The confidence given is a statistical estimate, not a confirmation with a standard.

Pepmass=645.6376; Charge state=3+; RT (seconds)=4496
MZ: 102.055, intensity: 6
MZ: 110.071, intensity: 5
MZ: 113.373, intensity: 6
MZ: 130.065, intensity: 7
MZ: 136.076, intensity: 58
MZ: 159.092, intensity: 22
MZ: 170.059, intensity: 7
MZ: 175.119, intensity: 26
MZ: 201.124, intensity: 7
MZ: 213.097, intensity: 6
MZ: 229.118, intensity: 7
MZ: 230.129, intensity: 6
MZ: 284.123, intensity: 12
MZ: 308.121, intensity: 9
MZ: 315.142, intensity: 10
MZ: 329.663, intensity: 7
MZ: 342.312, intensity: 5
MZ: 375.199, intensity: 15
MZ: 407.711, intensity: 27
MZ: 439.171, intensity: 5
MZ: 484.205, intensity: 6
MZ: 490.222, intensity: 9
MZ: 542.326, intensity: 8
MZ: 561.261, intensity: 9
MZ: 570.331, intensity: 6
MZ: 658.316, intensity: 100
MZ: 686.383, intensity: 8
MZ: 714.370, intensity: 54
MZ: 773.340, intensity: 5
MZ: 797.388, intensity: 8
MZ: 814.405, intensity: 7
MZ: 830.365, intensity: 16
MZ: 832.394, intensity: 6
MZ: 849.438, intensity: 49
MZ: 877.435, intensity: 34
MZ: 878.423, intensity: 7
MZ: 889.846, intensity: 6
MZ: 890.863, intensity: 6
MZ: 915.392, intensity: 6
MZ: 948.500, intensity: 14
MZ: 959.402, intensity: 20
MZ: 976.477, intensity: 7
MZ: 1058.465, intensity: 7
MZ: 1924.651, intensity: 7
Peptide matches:
1. RWAGVSGYVEGDPADAER, near certain, 99%
Mods: none
Monoisotopic mass: 1933.8919 Da
Mass error: -0.5 ppm
Share of listed intensity explained: 72%
Bond coverage: 10 of 17
Measured neutral mass: 1933.891 Da
Cleavage: one end was not made by the enzyme
Residues the ladder does not order: R1-G7, A16-E17
Peak annotations:
mz,ion
102.055,E immonium
136.076,Y immonium
159.092,W immonium
175.119,y1+
201.124,internal-VE-CO
229.118,internal-VE
284.123,internal-DPA
329.663,y6++
375.199,y3+
484.205,internal-PADAE
490.222,y4+
561.261,y5+
658.316,y6+
714.370,b7+
773.340,y7+
830.365,y8+
849.438,a8+
877.435,b8+
959.402,y9+
1058.465,y10+

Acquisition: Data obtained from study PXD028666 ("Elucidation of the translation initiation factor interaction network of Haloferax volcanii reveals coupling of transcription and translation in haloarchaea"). The material is from Haloferax volcanii. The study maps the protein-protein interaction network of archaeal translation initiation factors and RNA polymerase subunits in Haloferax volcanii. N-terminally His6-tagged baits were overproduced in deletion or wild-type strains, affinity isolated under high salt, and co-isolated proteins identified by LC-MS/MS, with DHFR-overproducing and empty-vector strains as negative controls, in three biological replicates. Conditions of this sample: material: cytoplasmic extract, nickel affinity eluate; extract: His6-tag co-affinity isolation, tryptic digest. The digest was prepared with trypsin. Spectra were acquired by HCD fragmentation; the instrument was LTQ Orbitrap Velos.